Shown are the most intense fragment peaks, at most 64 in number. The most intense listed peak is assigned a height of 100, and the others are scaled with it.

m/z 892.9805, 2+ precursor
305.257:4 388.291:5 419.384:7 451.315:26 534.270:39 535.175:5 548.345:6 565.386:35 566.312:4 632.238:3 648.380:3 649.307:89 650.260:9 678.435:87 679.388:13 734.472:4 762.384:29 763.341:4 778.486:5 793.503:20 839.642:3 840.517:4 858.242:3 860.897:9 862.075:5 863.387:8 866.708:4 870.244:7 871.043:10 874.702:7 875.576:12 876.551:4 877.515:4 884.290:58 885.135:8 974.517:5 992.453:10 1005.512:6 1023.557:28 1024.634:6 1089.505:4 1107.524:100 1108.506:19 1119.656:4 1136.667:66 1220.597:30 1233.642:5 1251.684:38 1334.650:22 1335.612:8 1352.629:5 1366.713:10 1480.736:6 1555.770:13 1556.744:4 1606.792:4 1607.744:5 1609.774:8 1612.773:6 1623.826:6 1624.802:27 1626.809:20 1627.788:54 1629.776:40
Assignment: [TMTpro]-NDDIETDINK[TMTpro]
Chance of being right: 99%
Other possibilities: none found
Modifications: a TMTpro tag on the N-terminus and a TMTpro tag on K10; Monoisotopic mass: 1783.9449 Da; Precursor error: +0.9 ppm; Cleavages seen: 8 of 9; Protein's organism: Homo sapiens; Neutral mass: 1783.946 Da; Order not shown by the fragments: E5-T6
Annotated peaks: y_1 +K[TMTpro] at 451.32 | y_3 +IN at 678.44 | y_4 +D at 793.50 | y_6 +ET at 1023.56 | y_7 +I at 1136.67 | y_8 +D at 1251.68 | y_9 +D at 1366.71 | b_2 +[TMTpro]-ND at 534.27 | b_3 +D at 649.31 | b_4 +I at 762.38 | b_6 +ET at 992.45 | b_7 +D at 1107.52 | b_8 +I at 1220.60 | b_9 +N at 1334.65 | y_2-NH3 at 548.35 | y_5-NH3 at 877.52 | y_7-NH3 at 1119.66 | y_8-H2O at 1233.64 | b_7-H2O at 1089.51

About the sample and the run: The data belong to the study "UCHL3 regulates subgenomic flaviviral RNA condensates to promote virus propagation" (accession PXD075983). The sample derives from Homo sapiens. Sample conditions: strain: HEK293; material: streptavidin pulldown of cell lysate; extract: biotinylated proteins (BASU proximity labelling, streptavidin enrichment); mixed conditions: ZIKV sfRNA-BoxB or control RNA motif, Zika virus or mock infection. The digest was prepared with trypsin. The spectra come from Q Exactive HF, and fragmentation was by CID.